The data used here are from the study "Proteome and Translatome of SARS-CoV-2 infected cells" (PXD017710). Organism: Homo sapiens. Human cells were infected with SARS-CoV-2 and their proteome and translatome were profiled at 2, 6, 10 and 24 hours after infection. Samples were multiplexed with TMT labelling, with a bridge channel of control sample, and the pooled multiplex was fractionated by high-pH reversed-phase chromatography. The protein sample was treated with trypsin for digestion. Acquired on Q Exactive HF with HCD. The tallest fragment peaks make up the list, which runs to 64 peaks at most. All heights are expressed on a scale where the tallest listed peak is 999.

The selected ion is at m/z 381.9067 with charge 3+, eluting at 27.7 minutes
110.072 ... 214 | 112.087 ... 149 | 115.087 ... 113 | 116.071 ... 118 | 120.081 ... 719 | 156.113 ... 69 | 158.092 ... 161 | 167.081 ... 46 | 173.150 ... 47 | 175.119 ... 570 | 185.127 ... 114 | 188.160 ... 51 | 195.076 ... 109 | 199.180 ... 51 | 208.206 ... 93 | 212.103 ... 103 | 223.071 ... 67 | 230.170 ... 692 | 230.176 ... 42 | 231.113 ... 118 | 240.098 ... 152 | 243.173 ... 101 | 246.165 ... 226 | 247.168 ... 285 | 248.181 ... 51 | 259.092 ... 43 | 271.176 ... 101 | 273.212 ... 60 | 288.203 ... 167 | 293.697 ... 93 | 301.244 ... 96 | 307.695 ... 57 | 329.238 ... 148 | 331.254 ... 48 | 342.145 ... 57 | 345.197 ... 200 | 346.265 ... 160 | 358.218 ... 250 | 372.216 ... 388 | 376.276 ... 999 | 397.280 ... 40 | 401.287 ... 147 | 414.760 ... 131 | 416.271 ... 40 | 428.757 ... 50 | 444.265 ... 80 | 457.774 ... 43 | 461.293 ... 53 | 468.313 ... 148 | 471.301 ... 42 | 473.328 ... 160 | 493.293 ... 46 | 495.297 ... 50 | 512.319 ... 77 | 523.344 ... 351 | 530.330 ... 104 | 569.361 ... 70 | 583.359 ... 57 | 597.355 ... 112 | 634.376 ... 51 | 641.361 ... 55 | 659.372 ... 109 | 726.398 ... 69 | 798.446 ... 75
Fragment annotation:
y1 175.119
y2 288.203
y3 401.287
y4 530.330
y5 659.372
b1 329.238
b2 2+ 243.173
b3 2+ 307.695
b4 2+ 372.216
b5 2+ 428.757
y1-NH3 158.092
y2-NH3 271.176
y4-H2O 512.319
y5-H2O 641.361
y6-NH3 798.446
b2-NH3 468.313
b3-NH3 597.355
b4-NH3 726.398
a1 301.244
immonium R-NH3 112.087
tag ion 230.170
Candidates, best first:
- (+229.16)-VREELLR - 99%
Modifications: a TMT 6/10/11-plex tag on the N-terminus | Molecular formula: C47[13C]4H91N14[15N]O14 | Precursor mass error: +0.7 ppm | Intensity explained: 38% | Bond coverage: 6 of 6